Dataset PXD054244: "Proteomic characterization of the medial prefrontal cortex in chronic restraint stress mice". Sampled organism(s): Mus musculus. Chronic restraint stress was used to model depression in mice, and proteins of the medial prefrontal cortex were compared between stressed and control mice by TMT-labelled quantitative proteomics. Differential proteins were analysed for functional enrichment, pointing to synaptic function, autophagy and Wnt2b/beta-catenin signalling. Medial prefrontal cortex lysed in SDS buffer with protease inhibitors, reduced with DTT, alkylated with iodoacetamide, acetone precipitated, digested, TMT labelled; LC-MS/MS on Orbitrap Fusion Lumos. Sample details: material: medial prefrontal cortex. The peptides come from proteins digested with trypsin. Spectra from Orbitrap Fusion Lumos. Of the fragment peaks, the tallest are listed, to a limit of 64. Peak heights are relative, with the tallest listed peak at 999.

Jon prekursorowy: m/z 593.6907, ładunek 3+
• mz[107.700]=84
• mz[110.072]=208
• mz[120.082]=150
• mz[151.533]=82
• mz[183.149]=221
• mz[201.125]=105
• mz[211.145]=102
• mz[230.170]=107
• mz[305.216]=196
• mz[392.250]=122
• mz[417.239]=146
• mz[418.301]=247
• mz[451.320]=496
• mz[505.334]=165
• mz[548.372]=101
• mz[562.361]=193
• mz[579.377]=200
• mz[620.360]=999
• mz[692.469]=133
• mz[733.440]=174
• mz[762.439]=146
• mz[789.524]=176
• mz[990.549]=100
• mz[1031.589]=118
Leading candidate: (+304.21)-SIDLQEPLQK(+304.21)
Confidence: 0.99
Other contenders: none in contention
PTMs: a TMTpro tag on the N-terminus and a TMTpro tag on K10
Elemental formula: C67[13C]14H137N15[15N]4O24
Calculated monoisotopic mass: 1778.0435 Da
Precursor error: +3.8 ppm
Explained intensity: 69%
Backbone bonds with an ion: 8 of 9
Organism: Mus musculus
Labelled peaks: {"183.15": "int PL-CO", "211.15": "int PL", "305.22": "whole tag", "392.25": "b1", "451.32": "y1", "505.33": "b2", "562.36": "y2-NH3", "579.38": "y2", "620.36": "b3", "692.47": "y3", "733.44": "b4", "789.52": "y4", "990.55": "b6"}